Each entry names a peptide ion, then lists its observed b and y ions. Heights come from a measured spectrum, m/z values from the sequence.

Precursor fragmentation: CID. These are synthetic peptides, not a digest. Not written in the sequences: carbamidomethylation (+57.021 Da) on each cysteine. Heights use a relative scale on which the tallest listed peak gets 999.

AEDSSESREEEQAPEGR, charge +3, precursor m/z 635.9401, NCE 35
181.095 1 y3++
201.087 53 b2
229.622 41 y4++
232.140 49 y2
265.140 6 y5++
316.114 43 b3
329.169 14 y6++
361.183 15 y3
393.691 8 y7++
403.146 24 b4
431.680 5 b8++
458.212 708 y8++
458.236 708 y4
490.178 16 b5
496.202 17 b9++
522.733 6 y9++
529.273 235 y5
560.723 82 b10++
600.784 71 y10++
619.221 27 b6
625.244 117 b11++
644.300 135 y11++
657.331 113 y6
689.274 178 b12++
708.821 143 y12++
724.792 733 b13++
752.337 200 y13++
773.319 8 b14++
786.374 75 y7
795.853 231 y14++
837.840 35 b15++
853.367 999 y15++
862.354 21 b8
866.351 6 b16++
915.417 11 y8
917.888 10 y16++
991.396 23 b9
1044.459 6 y9
1120.439 30 b10
1249.481 24 b11
1377.540 4 b12
1448.577 18 b13

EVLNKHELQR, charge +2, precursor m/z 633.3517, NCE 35
229.118 30 b2
303.178 40 y2
342.202 33 b3
405.733 23 y6++
416.262 164 y3
456.245 34 b4
462.754 165 y7++
482.267 3 b8++
519.296 361 y8++
545.304 255 y4
546.296 61 b9++
568.830 227 y9++
584.340 115 b5
682.363 999 y5
721.399 7 b6
810.458 171 y6
850.442 51 b7
924.501 127 y7
963.526 28 b8
1037.585 48 y8
1091.584 56 b9
1136.653 3 y9

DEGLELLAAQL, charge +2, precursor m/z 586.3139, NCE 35
245.077 477 b2
260.160 257 y2
302.098 107 b3
331.198 294 y3
402.235 584 y4
415.182 187 b4
515.319 902 y5
544.225 419 b5
628.403 376 y6
657.309 527 b6
757.445 261 y7
770.393 999 b7
841.430 642 b8
870.529 112 y8
912.467 495 b9
927.551 388 y9
1040.526 830 b10
1056.594 10 y10

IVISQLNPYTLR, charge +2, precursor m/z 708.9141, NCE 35
213.160 68 b2
288.203 74 y2
326.244 85 b3
382.208 2 y6++
389.251 123 y3
413.276 46 b4
502.780 35 y8++
541.334 249 b5
546.296 54 y9++
552.314 44 y4
602.838 674 y10++
649.367 941 y5
652.372 37 y11++
654.419 424 b6
763.410 999 y6
768.461 376 b7
865.514 22 b8
876.494 607 y7
1004.552 170 y8
1028.578 78 b9
1091.584 461 y9
1129.625 56 b10
1204.668 184 y10
1242.709 52 b11
1303.737 6 y11

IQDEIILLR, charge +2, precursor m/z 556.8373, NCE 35
175.119 27 y1
242.150 236 b2
288.203 84 y2
357.177 54 b3
378.753 1 y6++
401.287 180 y3
486.219 69 b4
500.295 103 y8++
514.371 214 y4
599.304 79 b5
627.455 117 y5
712.388 82 b6
756.498 103 y6
825.472 56 b7
871.525 999 y7
938.556 50 b8
999.583 38 y8

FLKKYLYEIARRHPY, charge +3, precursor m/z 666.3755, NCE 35
195.131 1 b3++
259.178 6 b4++
261.160 19 b2
279.134 37 y2
389.255 12 b3
397.252 3 b6++
400.220 6 y6++
416.193 15 y3
456.762 150 y7++
517.350 31 b4
521.283 12 y8++
543.305 9 b8++
572.294 24 y4
599.847 17 b9++
602.815 78 y9++
635.366 19 b10++
659.357 89 y10++
680.413 13 b5
713.416 8 b11++
728.395 3 y5
740.888 999 y11++
791.467 46 b12++
793.497 9 b6
799.432 3 y6
804.936 823 y12++
868.983 557 y13++
908.523 16 b14++
912.516 7 y7
925.525 62 y14++
956.560 4 b7
1041.559 2 y8
1085.603 19 b8
1198.687 1 b9
1204.622 1 y9
1269.724 1 b10
1317.706 1 y10
1425.825 1 b11

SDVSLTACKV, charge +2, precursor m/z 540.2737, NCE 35
203.066 96 b2
246.181 215 y2
302.135 242 b3
346.194 6 y6++
389.167 174 b4
406.212 274 y3
439.244 323 y8++
477.249 452 y4
481.734 323 b9++
496.758 11 y9++
502.251 391 b5
578.297 999 y5
603.298 356 b6
674.336 135 b7
691.381 358 y6
778.413 870 y7
834.366 218 b8
877.481 202 y8
962.461 246 b9
992.508 5 y9

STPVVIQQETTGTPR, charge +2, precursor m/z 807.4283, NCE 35
272.172 150 y2
286.140 2 b3
373.219 136 y3
381.193 5 y7++
385.208 23 b4
430.241 100 y4
445.222 1 y8++
484.277 45 b5
509.252 2 y9++
531.289 106 y5
565.794 3 y10++
597.361 39 b6
615.328 10 y11++
632.336 86 y6
713.388 999 y13++
725.419 31 b7
761.379 85 y7
763.912 6 y14++
853.478 36 b8
889.437 158 y8
982.520 55 b9
1017.496 226 y9
1083.568 57 b10
1130.580 240 y10
1184.616 47 b11
1229.648 101 y11
1241.637 103 b12
1328.717 5 y12
1342.685 173 b13
1425.770 11 y13
1439.738 2 b14

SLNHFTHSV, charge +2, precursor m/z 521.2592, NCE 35
201.123 38 b2
205.118 106 y2
222.116 1 y4++
300.150 2 b5++
315.166 27 b3
342.177 74 y3
350.674 3 b6++
364.180 49 y6++
419.204 399 b7++
421.201 327 y7++
443.225 90 y4
452.225 105 b4
462.720 999 b8++
477.743 36 y8++
590.293 143 y5
599.294 72 b5
700.341 102 b6
727.352 153 y6
837.400 164 b7
841.395 132 y7
924.432 6 b8
954.479 1 y8

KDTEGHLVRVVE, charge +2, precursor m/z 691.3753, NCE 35
244.129 45 b2
247.129 19 y2
345.177 15 b3
346.197 9 y3
391.196 9 b7++
426.259 26 y7++
454.769 59 y8++
474.219 52 b4
502.298 280 y4
518.780 183 b9++
519.291 183 y9++
531.241 46 b5
568.315 289 b10++
569.814 293 y10++
601.367 240 y5
617.849 999 b11++
627.328 347 y11++
668.300 416 b6
714.451 227 y6
781.384 125 b7
851.510 159 y7
880.452 170 b8
908.531 315 y8
1036.553 42 b9
1037.574 100 y9
1135.622 34 b10
1138.621 165 y10
1234.690 24 b11
1253.648 98 y11

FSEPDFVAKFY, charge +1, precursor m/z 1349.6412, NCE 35
457.245 46 y3
461.203 7 b4
528.282 92 y4
576.230 22 b5
627.350 33 y5
723.298 35 b6
774.419 128 y6
822.367 153 b7
889.445 5 y7
893.404 149 b8
986.498 319 y8
1021.499 146 b9
1115.541 41 y9
1168.567 999 b10
1202.573 11 y10